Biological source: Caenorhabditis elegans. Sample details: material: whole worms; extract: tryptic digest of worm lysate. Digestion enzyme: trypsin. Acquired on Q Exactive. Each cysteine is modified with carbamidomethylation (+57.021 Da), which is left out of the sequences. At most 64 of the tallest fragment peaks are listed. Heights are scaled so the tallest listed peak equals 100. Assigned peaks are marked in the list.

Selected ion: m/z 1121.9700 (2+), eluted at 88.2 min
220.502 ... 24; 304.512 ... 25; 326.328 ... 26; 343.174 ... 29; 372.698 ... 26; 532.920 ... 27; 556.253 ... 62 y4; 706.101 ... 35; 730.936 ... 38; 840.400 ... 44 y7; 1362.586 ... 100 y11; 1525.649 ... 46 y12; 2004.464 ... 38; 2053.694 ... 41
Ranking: {"TVCNENYYQCANGISYMR": "weak, 60%"}
Measured neutral mass: 2241.925 Da